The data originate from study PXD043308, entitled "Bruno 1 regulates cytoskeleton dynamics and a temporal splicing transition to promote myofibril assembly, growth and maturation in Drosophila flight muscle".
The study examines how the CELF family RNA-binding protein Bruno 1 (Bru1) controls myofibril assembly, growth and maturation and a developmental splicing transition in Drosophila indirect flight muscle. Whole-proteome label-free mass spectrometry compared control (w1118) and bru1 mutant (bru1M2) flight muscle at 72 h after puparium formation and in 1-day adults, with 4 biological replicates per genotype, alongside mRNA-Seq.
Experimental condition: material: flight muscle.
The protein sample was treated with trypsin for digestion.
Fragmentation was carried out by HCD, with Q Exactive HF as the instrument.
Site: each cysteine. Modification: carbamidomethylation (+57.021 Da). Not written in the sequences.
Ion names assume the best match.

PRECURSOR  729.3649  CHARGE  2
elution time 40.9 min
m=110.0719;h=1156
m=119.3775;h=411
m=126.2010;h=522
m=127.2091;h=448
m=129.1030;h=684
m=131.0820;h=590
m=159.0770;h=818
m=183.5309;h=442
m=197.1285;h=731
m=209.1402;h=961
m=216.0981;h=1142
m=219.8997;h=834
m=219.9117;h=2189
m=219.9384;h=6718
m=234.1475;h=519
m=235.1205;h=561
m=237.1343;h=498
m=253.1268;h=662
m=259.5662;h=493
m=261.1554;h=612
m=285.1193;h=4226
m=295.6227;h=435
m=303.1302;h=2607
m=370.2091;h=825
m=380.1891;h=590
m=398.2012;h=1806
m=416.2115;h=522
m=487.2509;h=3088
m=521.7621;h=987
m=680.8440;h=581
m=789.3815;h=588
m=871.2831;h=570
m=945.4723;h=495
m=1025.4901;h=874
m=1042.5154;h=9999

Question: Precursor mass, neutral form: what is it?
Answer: Applying (m/z − 1.00728) × 2 yields 1456.715 Da.

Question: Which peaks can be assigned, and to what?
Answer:
261.1554 y2
487.2509 y4
789.3815 y7
945.4723 y9
1042.5154 y10
521.7621 y10 2+
159.0770 b2
216.0981 b3
303.1302 b4
416.2115 b5
129.1030 y1-H2O
1025.4901 y10-NH3
285.1193 b4-H2O
398.2012 b5-H2O
131.0820 a2

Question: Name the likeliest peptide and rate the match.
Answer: SAGSIPGVNSTPENK
Posterior probability: 0.99

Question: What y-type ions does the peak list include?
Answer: y2, y4, y7, y9 and y10.

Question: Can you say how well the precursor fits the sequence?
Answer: Theory gives m/z 729.3652; the error is then -0.4 ppm.

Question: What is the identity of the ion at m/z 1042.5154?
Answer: m/z: 1042.5154 | Ion: y10 | Description: the last 10 residues (PGVNSTPENK), charge 1+